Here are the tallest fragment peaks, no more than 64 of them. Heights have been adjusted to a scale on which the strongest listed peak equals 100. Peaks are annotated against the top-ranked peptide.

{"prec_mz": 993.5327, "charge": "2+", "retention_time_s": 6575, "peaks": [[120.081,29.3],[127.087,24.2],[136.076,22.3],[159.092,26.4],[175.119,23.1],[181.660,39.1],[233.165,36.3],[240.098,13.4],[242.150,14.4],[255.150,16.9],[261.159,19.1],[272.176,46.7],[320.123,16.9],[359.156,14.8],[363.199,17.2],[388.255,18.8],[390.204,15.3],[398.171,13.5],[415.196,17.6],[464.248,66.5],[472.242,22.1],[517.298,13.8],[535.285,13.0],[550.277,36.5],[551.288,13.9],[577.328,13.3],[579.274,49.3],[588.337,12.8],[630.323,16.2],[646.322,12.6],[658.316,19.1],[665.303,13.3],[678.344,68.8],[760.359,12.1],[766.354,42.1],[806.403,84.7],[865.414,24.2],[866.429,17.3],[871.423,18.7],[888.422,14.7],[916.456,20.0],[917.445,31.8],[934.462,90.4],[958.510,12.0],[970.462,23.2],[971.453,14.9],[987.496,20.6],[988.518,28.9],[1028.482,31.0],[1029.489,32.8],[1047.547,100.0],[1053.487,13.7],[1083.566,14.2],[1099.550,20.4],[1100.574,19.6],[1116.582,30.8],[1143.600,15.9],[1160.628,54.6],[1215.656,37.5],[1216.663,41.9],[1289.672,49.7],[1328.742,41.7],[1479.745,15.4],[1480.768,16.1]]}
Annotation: 388.255 (y4); 517.298 (y5 +E); 588.337 (y6 +A); 988.518 (y10); 1116.582 (y11 +Q); 1215.656 (y12 +V); 1328.742 (y13 +I); 415.196 (b3 +WLD); 658.316 (b6 +SGV); 1099.550 (y11-NH3); 550.277 (y11-NH3^2); 272.176 (a2); 630.323 (a6); 159.092 (immonium W); 1216.663 (y12+i)
Candidates:
* WLDSGVIVQADTLAELAGK 0.90
Elemental formula: C89H144N22O29; Backbone bonds with an ion: 8 of 18; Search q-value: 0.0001; Residues the ladder does not order: W1-D3, S4-V6, A10-L13, L16-K19

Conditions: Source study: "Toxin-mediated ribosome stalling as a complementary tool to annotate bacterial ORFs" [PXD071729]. organism=Mycobacterium tuberculosis H37Rv. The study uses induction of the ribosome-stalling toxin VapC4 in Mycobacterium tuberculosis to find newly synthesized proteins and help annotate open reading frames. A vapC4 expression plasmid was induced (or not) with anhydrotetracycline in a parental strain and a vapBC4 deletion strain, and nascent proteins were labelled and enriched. The protease here was trypsin. These spectra were measured on Orbitrap Eclipse.